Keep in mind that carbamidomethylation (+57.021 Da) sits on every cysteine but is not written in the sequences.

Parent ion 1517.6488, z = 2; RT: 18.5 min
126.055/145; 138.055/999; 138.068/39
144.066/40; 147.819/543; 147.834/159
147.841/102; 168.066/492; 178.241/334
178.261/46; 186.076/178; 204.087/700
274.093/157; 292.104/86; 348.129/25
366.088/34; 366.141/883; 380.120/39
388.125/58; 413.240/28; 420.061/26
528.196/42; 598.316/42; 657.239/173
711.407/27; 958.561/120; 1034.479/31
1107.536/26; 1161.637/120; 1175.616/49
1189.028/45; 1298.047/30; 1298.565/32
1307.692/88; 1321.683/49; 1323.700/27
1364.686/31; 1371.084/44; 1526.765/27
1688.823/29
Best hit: TPLTANITK with an N-glycan of about 2076 Da, composition not settled - 90%
Peak annotations:
138.055  ox HexNAc fragment
144.066  ox HexNAc fragment
168.066  ox HexNAc-2H2O
186.076  ox HexNAc-H2O
204.087  ox HexNAc
274.093  ox NeuAc-H2O
292.104  ox NeuAc
366.141  ox HexHexNAc
413.240  b4
528.196  ox Hex2HexNAc
598.316  b6
657.239  ox HexHexNAcNeuAc
711.407  b7
958.561  Y0
1161.637  Y1
1526.765  Y3
1688.823  Y4

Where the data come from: The sample was sourced from Homo sapiens. The sample: material: blood plasma, purified IgG; clinical group: prostate carcinoma; extract: HILIC N-glycopeptide enrichment. The peptides come from proteins digested with trypsin. MS instrument: Orbitrap Fusion Lumos | fragmentation: HCD.